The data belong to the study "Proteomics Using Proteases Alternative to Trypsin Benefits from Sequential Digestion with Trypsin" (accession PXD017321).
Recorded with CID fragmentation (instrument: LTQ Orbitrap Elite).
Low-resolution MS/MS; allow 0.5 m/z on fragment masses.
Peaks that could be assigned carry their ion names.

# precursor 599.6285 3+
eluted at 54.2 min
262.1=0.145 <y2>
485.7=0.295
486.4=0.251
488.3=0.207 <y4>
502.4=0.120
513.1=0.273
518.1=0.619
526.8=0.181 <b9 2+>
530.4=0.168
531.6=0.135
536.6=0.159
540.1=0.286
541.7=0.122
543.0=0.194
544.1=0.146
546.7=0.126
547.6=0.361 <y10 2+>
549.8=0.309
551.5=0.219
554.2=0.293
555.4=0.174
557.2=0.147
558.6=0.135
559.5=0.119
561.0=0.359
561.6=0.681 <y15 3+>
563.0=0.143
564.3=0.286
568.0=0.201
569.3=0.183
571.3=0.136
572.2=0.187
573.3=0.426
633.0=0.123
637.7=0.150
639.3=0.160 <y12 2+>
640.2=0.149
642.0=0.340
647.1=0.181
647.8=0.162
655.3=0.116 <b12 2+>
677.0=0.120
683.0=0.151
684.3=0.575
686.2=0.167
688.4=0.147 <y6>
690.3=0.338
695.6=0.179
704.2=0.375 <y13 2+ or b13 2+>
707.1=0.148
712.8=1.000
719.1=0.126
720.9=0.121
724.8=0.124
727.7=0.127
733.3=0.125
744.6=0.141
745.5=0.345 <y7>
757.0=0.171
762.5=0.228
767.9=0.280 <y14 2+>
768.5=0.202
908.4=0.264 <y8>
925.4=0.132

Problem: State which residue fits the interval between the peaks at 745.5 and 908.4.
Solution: A residue mass of 163.1, that of tyrosine (Y), matches the observed gap of 162.9.

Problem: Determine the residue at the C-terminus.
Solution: Lysine, written K.

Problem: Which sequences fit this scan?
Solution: DM[Oxidation]KELAGKYGSLPEDK
Confidence: 99%
Other possibilities: none close

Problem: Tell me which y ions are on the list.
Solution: y2, y4, y6, y7, y8, y10, y12, y14 and y15.

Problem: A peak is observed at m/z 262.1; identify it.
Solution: Ion y2 is the peak at m/z 262.1: the last 2 residues (DK), charge 1+.